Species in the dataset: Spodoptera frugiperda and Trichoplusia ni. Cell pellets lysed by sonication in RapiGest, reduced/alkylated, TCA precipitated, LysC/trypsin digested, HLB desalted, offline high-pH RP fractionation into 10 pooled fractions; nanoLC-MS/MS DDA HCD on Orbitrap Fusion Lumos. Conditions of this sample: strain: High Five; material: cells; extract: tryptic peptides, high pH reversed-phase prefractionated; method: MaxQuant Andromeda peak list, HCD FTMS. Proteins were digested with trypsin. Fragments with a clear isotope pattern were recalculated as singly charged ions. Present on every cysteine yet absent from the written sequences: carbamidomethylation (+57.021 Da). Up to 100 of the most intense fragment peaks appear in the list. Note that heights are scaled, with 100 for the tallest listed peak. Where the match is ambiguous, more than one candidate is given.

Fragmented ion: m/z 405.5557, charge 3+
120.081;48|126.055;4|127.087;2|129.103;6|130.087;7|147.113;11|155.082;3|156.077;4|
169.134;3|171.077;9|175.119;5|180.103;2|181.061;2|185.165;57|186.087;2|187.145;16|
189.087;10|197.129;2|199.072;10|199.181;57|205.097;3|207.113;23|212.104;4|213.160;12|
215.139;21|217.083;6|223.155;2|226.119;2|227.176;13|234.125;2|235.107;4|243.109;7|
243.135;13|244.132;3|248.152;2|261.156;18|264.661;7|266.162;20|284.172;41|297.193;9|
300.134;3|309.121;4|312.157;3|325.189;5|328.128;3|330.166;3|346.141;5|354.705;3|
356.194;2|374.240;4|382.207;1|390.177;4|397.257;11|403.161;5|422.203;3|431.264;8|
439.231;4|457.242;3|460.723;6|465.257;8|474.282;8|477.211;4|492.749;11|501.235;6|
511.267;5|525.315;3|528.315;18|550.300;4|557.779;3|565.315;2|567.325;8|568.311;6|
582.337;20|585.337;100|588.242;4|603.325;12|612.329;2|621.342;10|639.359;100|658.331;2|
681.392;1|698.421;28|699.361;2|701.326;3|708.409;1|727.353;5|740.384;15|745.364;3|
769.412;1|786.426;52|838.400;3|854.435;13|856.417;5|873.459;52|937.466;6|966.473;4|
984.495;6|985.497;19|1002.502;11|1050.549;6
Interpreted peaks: 147.11 = y1, 284.17 = y2, 397.26 = y3, 525.32 = y4, 582.34 = y5, 639.36 = y6, 786.43 = y7, 873.46 = y8, 1002.50 = y9, 213.16 = b2, 129.10 = y1-18, 130.09 = y1-17, 266.16 = y2-18, 565.32 = y5-17, 984.50 = y9-18, 492.75 = y9-18(2+), 185.17 = a2, 186.09 = internal GQ, 189.09 = internal ES-28, 199.07 = internal ES-18, 205.10 = internal FG, 207.11 = internal SF-28, 215.14 = internal IE-28, 217.08 = internal ES, 235.11 = internal SF, 243.11 = internal GGQ, 243.14 = internal IE, 312.16 = internal IES-18, 330.17 = internal IES, 356.19 = internal GGQI, 390.18 = internal FGGQ, 120.08 = imm F
Sequences that fit:
1) VIESFGGQIHK 99%
Modified residues: none; Chemical formula: C55H87N15O16; Share of listed intensity explained: 52%; Bonds covered: 9 of 10; Source protein: Heat shock 70 kDa protein 14 (LOC113505648, A0A7E5WVR9); Residues: 316-326; Precursor neutral mass: 1213.645 Da; Order not shown by the fragments: V1-I2